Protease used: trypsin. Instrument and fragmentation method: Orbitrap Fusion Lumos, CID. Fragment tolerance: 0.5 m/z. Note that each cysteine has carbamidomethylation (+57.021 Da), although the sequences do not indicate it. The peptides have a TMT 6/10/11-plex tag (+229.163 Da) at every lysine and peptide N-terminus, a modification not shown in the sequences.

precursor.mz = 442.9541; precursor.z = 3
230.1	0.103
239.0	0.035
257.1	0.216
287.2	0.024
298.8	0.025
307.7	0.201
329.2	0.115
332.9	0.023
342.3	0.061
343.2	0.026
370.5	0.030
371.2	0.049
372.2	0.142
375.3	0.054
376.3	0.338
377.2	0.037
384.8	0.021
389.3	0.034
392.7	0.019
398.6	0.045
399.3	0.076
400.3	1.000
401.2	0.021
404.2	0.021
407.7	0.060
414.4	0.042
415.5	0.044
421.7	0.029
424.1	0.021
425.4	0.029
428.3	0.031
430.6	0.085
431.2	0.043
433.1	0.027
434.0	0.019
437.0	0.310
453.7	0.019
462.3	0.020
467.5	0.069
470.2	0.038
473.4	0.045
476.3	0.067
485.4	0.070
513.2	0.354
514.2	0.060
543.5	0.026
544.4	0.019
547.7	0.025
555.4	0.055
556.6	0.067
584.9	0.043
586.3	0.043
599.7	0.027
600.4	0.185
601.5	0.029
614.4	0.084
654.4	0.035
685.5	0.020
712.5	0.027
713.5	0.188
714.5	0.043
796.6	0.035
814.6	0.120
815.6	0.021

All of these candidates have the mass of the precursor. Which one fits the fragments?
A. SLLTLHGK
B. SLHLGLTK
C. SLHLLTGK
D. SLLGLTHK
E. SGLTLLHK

Best fit: D

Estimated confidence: confident, 98%
Fragment assignments:
  376.3 y1
  513.2 y2
  257.1 y2++
  614.4 y3
  307.7 y3++
  543.5 b3
  600.4 b4
  713.5 b5
  814.6 b6
  476.3 b7++
  437.0 precursor-H2O+++
  377.2 y1 13C
  514.2 y2 13C
  601.5 b4 13C
  714.5 b5 13C
  815.6 b6 13C